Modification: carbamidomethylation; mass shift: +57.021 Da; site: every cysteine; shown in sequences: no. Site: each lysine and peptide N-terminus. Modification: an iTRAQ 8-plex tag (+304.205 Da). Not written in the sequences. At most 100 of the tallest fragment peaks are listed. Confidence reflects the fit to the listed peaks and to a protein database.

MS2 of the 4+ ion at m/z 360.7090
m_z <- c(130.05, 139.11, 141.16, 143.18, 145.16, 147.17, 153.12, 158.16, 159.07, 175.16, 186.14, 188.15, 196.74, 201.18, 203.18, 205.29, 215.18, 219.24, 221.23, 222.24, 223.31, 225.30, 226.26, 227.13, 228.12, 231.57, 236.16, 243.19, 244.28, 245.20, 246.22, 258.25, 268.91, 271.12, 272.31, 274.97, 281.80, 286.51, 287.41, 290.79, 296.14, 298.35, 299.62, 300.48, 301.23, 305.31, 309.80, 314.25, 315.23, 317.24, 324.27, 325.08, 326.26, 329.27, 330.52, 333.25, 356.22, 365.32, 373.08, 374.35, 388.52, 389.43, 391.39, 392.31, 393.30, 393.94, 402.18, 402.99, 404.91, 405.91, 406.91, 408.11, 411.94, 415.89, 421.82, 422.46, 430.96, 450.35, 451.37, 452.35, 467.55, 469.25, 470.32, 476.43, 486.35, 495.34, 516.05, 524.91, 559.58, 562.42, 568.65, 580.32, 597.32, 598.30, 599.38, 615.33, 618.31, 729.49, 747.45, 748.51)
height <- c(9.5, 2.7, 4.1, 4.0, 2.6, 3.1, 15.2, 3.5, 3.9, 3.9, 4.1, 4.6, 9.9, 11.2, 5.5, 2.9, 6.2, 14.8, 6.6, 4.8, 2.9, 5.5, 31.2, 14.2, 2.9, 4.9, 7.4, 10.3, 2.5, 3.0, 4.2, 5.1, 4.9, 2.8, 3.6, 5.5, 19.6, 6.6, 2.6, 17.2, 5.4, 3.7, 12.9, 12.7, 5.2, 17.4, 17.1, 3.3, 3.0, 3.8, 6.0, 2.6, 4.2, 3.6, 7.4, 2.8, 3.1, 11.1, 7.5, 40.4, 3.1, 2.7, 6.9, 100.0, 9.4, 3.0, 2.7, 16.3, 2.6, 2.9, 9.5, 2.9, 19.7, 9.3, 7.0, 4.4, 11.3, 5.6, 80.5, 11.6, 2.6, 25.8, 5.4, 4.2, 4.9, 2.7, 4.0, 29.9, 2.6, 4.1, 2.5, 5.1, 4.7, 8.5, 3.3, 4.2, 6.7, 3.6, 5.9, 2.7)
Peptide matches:
- SPEELEK	0.75
- SPEEIEK	0.25
These differ only by I and L, which have the same mass.
Interpreted peaks under the best match: 392.31 (b1); 451.37 (y1); 374.35 (b4²⁺); 226.26 (y1²⁺); 524.91 (y6²⁺); 411.94 (y4²⁺); 290.79 (y2²⁺); 452.35 (y1 isotope); 430.96 (b5²⁺); 365.32 (b4-H2O²⁺); 393.30 (b1 isotope); 618.31 (b3); 747.45 (b4); 580.32 (y2); 748.51 (b4 isotope)

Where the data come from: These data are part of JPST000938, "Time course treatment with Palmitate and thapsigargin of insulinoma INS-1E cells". Sample origin: Rattus rattus. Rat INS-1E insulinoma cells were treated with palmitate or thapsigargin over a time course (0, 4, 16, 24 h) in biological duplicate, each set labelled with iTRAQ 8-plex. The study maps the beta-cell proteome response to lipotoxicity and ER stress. The sample: material: INS-1E insulinoma cells; strain: INS-1E. The protease here was trypsin. The peptide ions were fragmented by CID; the mass spectrometer was LTQ Orbitrap Velos. Expect fragment mass errors of up to 0.5 m/z.